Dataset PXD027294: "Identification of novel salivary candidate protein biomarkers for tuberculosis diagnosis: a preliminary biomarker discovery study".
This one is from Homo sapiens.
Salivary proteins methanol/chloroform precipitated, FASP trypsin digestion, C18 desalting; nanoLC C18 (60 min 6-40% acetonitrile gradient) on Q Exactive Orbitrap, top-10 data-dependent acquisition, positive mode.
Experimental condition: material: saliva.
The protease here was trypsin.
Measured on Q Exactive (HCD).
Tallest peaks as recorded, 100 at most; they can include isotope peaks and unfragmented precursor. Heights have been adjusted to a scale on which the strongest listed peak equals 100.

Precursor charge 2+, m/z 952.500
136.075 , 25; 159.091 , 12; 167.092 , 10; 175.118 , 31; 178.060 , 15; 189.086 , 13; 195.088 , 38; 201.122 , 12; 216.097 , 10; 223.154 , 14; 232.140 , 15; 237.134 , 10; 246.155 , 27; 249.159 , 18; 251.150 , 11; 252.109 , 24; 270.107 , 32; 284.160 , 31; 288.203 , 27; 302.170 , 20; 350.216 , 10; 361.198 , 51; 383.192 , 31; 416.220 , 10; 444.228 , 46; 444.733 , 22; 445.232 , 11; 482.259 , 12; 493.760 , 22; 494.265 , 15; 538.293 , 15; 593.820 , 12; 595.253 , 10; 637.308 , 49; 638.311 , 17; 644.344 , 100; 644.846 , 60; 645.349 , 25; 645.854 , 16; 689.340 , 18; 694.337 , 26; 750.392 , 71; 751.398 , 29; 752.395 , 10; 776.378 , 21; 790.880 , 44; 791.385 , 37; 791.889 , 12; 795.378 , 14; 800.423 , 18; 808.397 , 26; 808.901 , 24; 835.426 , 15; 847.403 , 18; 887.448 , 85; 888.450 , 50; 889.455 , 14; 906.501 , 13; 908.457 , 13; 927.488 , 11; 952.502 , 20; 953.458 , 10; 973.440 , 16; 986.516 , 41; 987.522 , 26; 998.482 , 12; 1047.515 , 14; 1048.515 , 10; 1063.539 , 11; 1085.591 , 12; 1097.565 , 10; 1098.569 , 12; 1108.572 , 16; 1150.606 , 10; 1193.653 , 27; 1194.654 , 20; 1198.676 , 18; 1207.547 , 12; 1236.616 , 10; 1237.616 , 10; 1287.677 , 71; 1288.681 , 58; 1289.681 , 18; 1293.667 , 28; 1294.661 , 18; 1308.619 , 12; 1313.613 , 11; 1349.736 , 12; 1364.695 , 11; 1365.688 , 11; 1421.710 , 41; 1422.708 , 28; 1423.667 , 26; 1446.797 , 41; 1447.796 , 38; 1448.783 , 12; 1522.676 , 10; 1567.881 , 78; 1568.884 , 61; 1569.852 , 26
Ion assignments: 136.08 is imm Y, 175.12 is y1, 216.10 is b2, 288.20 is y2, 595.25 is b6-NH3, 906.50 is y8, 998.48 is b10, 1097.57 is b11, 1098.57 is b11 M+1, 1193.65 is y11, 1194.65 is y11 M+1, 1349.74 is y13, 1446.80 is y14, 1447.80 is y14 M+1
Best candidate: QSQNPGVSTVVLGAYDLR (moderate)
Precursor neutral mass: 1902.985 Da